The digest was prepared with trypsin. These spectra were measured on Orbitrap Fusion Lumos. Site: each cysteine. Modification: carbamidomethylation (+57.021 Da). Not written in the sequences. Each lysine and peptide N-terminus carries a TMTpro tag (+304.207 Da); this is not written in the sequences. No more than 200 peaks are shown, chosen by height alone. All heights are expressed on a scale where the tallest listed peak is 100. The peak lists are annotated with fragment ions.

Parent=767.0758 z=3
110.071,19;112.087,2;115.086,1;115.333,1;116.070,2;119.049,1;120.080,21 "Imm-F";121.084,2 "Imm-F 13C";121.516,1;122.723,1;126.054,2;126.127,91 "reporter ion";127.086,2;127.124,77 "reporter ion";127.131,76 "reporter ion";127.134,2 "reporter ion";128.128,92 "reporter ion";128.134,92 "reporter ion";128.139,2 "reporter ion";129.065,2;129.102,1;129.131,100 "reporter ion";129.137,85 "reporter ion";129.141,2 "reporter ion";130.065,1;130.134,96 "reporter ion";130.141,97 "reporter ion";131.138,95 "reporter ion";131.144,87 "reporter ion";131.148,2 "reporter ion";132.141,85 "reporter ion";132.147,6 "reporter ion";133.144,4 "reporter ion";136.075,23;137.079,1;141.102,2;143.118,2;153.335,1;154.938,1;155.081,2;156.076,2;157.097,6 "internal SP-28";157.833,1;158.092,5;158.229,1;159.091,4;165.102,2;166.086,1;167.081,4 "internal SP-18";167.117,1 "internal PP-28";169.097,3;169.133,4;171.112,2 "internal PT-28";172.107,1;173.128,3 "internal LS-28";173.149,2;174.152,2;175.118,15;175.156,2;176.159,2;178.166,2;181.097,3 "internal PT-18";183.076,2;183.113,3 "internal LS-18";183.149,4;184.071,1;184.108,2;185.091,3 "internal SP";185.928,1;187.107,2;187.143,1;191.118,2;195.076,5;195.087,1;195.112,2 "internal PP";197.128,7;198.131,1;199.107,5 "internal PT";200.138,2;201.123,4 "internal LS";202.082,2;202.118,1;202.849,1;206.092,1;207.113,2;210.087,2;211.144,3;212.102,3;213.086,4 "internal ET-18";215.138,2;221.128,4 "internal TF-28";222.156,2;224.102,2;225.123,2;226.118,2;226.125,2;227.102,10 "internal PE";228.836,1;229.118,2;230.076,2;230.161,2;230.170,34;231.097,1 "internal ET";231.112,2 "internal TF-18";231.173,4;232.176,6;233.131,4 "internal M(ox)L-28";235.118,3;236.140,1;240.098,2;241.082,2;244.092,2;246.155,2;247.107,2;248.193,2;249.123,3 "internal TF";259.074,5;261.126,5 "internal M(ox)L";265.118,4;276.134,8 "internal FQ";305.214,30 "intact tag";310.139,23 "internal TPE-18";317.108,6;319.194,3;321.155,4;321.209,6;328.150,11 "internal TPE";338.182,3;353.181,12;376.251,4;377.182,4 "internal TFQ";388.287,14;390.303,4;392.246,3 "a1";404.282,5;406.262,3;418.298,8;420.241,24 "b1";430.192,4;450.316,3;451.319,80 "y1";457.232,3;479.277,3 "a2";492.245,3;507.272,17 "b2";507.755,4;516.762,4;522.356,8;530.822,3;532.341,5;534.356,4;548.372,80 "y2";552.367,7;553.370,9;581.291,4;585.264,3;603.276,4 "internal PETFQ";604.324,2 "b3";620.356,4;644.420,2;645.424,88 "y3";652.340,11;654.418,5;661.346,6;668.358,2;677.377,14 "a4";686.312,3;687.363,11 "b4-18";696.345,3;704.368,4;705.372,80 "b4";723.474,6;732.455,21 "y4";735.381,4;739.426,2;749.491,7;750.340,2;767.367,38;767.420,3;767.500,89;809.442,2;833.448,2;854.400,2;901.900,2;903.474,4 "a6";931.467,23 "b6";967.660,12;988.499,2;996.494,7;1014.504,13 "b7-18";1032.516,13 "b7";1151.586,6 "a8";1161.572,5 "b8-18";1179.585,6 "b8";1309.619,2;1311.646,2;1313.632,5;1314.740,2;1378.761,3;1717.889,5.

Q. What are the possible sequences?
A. DSPTPETFQM(ox)LSPPK (near certain)